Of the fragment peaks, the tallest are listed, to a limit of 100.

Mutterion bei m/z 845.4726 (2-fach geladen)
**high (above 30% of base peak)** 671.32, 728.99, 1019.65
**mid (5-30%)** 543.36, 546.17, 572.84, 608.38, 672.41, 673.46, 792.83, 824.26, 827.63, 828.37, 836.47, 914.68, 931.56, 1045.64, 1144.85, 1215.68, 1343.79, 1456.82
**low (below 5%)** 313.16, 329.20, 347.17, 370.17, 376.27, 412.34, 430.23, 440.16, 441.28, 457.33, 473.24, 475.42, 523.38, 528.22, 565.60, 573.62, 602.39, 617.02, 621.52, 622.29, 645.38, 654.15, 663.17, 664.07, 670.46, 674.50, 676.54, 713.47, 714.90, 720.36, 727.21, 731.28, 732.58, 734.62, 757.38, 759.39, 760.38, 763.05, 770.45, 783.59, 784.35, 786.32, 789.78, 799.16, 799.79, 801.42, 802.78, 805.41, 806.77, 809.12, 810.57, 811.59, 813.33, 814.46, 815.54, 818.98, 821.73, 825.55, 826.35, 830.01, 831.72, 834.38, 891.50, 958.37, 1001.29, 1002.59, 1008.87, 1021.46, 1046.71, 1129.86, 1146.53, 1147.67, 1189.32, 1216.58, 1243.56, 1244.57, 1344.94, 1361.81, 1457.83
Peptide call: [+229.1629]-VTLQPYNVAQLQS
ID confidence: confident
Formula: C73[13C]4H125N18[15N]O23
Monoisotopic mass: 1688.9300 Da
From protein: IgGFc-binding protein (FCGBP, Q9Y6R7)
Protein's organism: Homo sapiens
Measured neutral mass: 1688.931 Da
Termini: one end was not made by the enzyme
Residues whose order the peaks leave open: P5-Y6, Q12-S13
Annotation:
671.32: b4
1019.65: y9
1144.85: b8
1456.82: b11
672.41: b4 iso1
1343.79: b10
1215.68: b9
836.47: precursor-H2O^2+
931.56: b6
1045.64: b7
543.36: b3
546.17: y5
1243.56: y11-NH3
1147.67: y10
347.17: y3
1216.58: b9 iso1
1457.83: b11 iso1
1361.81: y12
759.39: y7
528.22: y5-H2O
1002.59: y9-NH3
645.38: y6
1344.94: b10 iso1
430.23: b2
1244.57: y11-NH3 iso1
760.38: y7 iso1
1046.71: b7 iso1

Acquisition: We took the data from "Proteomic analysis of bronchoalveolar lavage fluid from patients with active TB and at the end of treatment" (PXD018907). This one is from Homo sapiens. Experimental condition: material: bronchoalveolar lavage fluid supernatant; mixed groups: active TB pretreatment and end of treatment in one TMT set; extract: albumin and IgG depleted, C18 StageTip fractionated peptides; fraction: fraction 6. The enzyme used for digestion was trypsin. Acquisition details: instrument Orbitrap Fusion Lumos, fragmentation CID. Low-resolution MS/MS; allow 0.5 m/z on fragment masses.